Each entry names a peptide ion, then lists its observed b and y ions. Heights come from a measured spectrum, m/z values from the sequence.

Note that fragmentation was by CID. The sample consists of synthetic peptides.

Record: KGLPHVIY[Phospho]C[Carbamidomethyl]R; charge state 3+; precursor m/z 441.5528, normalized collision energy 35
(175.12, 8%) <y1>
(267.16, 14%) <b5^2+>
(299.21, 2%) <b3>
(316.70, 14%) <b6^2+>
(335.15, 84%) <y2>
(346.14, 5%) <y4^2+>
(373.24, 6%) <b7^2+>
(395.67, 31%) <y5^2+>
(396.26, 19%) <b4>
(464.20, 6%) <y6^2+>
(494.75, 2%) <b8^2+>
(512.73, 22%) <y7^2+>
(533.32, 23%) <b5>
(569.27, 7%) <y8^2+>
(574.77, 3%) <b9^2+>
(578.18, 20%) <y3>
(597.78, 100%) <y9^2+>
(632.39, 7%) <b6>
(691.26, 35%) <y4>
(790.33, 12%) <y5>

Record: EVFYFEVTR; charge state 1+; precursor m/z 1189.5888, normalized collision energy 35
(375.24, 16%) <y3>
(376.19, 8%) <b3>
(504.28, 4%) <y4>
(539.25, 12%) <b4>
(651.35, 9%) <y5>
(686.32, 13%) <b5>
(814.41, 17%) <y6>
(815.36, 20%) <b6>
(914.43, 8%) <b7>
(961.48, 13%) <y7>
(1015.48, 2%) <b8>
(1060.55, 100%) <y8>

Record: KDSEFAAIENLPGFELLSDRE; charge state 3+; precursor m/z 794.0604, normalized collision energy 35
(244.13, 1%) <b2>
(253.61, 2%) <y4^2+>
(304.16, 9%) <y2>
(339.66, 2%) <b6^2+>
(366.70, 3%) <y6^2+>
(375.18, 1%) <b7^2+>
(419.19, 14%) <y3>
(431.72, 5%) <b8^2+>
(460.20, 4%) <b4>
(496.24, 4%) <b9^2+>
(504.75, 2%) <y8^2+>
(506.22, 54%) <y4>
(533.26, 2%) <y9^2+>
(553.26, 15%) <b10^2+>
(581.79, 81%) <y10^2+>
(607.27, 7%) <b5>
(609.80, 79%) <b11^2+>
(619.30, 34%) <y5>
(638.33, 12%) <y11^2+>
(658.33, 7%) <b12^2+>
(678.31, 13%) <b6>
(686.84, 5%) <b13^2+>
(695.35, 8%) <y12^2+>
(732.39, 24%) <y6>
(749.35, 22%) <b7>
(760.38, 31%) <b14^2+>
(816.42, 14%) <y14^2+>
(824.90, 21%) <b15^2+>
(851.94, 3%) <y15^2+>
(861.43, 17%) <y7>
(862.43, 34%) <b8>
(881.44, 38%) <b16^2+>
(887.45, 5%) <y16^2+>
(937.98, 57%) <b17^2+>
(960.99, 5%) <y17^2+>
(981.50, 21%) <b18^2+>
(991.47, 11%) <b9>
(1008.50, 8%) <y8>
(1025.51, 5%) <y18^2+>
(1039.01, 4%) <b19^2+>
(1065.52, 11%) <y9>
(1069.03, 7%) <y19^2+>
(1105.52, 18%) <b10>
(1117.06, 67%) <b20^2+>
(1126.54, 8%) <y20^2+>
(1162.57, 100%) <y10>
(1218.60, 43%) <b11>
(1275.66, 3%) <y11>
(1389.70, 2%) <y12>
(1518.74, 1%) <y13>
(1519.74, 1%) <b14>

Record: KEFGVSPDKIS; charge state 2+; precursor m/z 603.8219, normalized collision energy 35
(219.13, 5%) <y2>
(258.14, 3%) <b2>
(347.23, 8%) <y3>
(373.20, 1%) <b7^2+>
(405.21, 3%) <b3>
(462.26, 2%) <y4>
(494.76, 6%) <b9^2+>
(539.77, 2%) <y10^2+>
(551.30, 100%) <b10^2+>
(559.31, 9%) <y5>
(561.30, 31%) <b5>
(646.34, 17%) <y6>
(648.34, 11%) <b6>
(745.41, 2%) <y7>
(802.43, 3%) <y8>
(860.41, 17%) <b8>
(949.50, 10%) <y9>
(988.51, 20%) <b9>
(1078.54, 9%) <y10>

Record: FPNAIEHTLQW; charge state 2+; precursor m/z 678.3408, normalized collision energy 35
(205.10, 4%) <y1>
(245.13, 2%) <b2>
(333.16, 12%) <y2>
(359.17, 2%) <b3>
(430.21, 4%) <b4>
(446.24, 4%) <y3>
(455.72, 4%) <b8^2+>
(512.27, 8%) <b9^2+>
(543.29, 6%) <b5>
(547.29, 3%) <y4>
(556.28, 1%) <y9^2+>
(576.30, 100%) <b10^2+>
(604.81, 16%) <y10^2+>
(809.39, 7%) <b7>
(813.39, 8%) <y6>
(910.44, 8%) <b8>
(926.47, 6%) <y7>
(997.51, 4%) <y8>
(1023.53, 40%) <b9>
(1111.55, 7%) <y9>
(1151.58, 22%) <b10>

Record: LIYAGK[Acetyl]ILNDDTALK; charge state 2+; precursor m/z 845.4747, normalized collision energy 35
(260.20, 3%) <y2>
(331.23, 5%) <y3>
(390.24, 8%) <b3>
(432.28, 8%) <y4>
(445.23, 1%) <y8^2+>
(461.28, 7%) <b4>
(518.30, 3%) <b5>
(547.31, 11%) <y5>
(586.83, 2%) <y10^2+>
(615.34, 5%) <y11^2+>
(629.84, 1%) <b11^2+>
(650.86, 5%) <y12^2+>
(662.34, 22%) <y6>
(680.36, 2%) <b12^2+>
(688.40, 45%) <b6>
(715.88, 2%) <b13^2+>
(732.39, 94%) <y13^2+>
(772.42, 1%) <b14^2+>
(776.38, 81%) <y7>
(788.93, 4%) <y14^2+>
(801.49, 62%) <b7>
(889.46, 100%) <y8>
(914.57, 45%) <b8>
(1002.55, 71%) <y9>
(1028.61, 11%) <b9>
(1143.64, 7%) <b10>
(1172.65, 18%) <y10>
(1229.67, 54%) <y11>
(1258.67, 5%) <b11>
(1300.71, 31%) <y12>
(1359.72, 6%) <b12>
(1430.75, 9%) <b13>
(1463.77, 13%) <y13>
(1543.84, 18%) <b14>